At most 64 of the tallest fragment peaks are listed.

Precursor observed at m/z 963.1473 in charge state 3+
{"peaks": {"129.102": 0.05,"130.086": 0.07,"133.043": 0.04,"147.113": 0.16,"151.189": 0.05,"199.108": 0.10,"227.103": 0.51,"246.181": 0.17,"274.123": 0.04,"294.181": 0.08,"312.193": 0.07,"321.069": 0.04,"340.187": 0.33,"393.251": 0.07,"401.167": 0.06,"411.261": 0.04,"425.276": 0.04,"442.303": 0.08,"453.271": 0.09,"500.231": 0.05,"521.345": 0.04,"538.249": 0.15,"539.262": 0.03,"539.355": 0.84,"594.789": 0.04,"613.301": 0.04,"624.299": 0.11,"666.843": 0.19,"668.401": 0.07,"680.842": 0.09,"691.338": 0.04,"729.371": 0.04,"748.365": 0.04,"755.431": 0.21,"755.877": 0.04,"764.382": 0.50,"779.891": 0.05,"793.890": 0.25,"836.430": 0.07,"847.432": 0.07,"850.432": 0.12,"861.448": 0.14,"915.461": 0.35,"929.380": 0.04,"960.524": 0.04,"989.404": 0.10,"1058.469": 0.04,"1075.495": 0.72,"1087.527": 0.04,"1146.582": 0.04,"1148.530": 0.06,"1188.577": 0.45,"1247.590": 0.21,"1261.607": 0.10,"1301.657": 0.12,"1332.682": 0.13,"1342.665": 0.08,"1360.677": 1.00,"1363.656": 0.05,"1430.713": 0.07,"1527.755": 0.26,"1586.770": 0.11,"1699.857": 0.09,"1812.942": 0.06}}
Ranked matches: {"VN[Deamidated]GEVPHLDLDGLPEIIC[Carbamidomethyl]C[Carbamidomethyl]SEPPVVK": 0.95}
PTMs: deamidation on N2, carbamidomethylation on C18 and carbamidomethylation on C19; Formula: C126H203N31O42S2; Calculated mass: 2886.4143 Da; Intensity explained: 87%; Bond coverage: 16 of 25; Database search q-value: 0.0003; Species: Mus musculus; Measured neutral mass: 2886.420 Da
Assigned peaks: {"129.102": "y1-H2O", "130.086": "y1-NH3", "133.043": "imm. C(cam)", "147.113": "y1", "199.108": "int. PE-CO", "227.103": "int. PE", "246.181": "y2", "274.123": "int. IC[Carbamidomethyl]", "294.181": "int. PPV", "321.069": "int. C[Carbamidomethyl]C[Carbamidomethyl]", "340.187": "int. LPE", "393.251": "int. PPVV", "401.167": "b4", "425.276": "y4-NH3", "442.303": "y4", "453.271": "int. LPEI", "500.231": "b5", "538.249": "y9(2+)", "539.355": "y5", "594.789": "y10(2+)", "613.301": "int. PEIIC[Carbamidomethyl]", "624.299": "b12(2+)", "668.401": "y6", "680.842": "b13(2+)", "691.338": "int. PHLDLD", "729.371": "b14(2+)", "755.431": "y7", "764.382": "y13(2+)", "793.890": "b15(2+)", "847.432": "b8", "850.432": "b16(2+)", "915.461": "y8", "1058.469": "y9-NH3", "1075.495": "y9", "1188.577": "y10", "1247.590": "b12", "1301.657": "y11", "1332.682": "a13", "1342.665": "b13-H2O", "1360.677": "b13", "1430.713": "y12", "1527.755": "y13", "1586.770": "b15", "1699.857": "b16", "1812.942": "b17"}

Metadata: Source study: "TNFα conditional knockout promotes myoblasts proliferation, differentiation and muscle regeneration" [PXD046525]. Organism: Mus musculus. The study asks how loss of TNFα in muscle affects myoblast differentiation and which proteins in the TNFα pathway change. Primary myoblasts from floxed control and TNFα conditional knockout mice were differentiated for 2 days, and their nuclear and cytoplasmic proteins were profiled separately. Conditions of this sample: material: primary myoblasts; genotype: floxed control (Tnf flox); time: 2 days differentiation; extract: cytoplasmic protein fraction. The digesting enzyme was trypsin. The mass spectrometer used was Orbitrap Exploris 480, with HCD as the fragmentation method.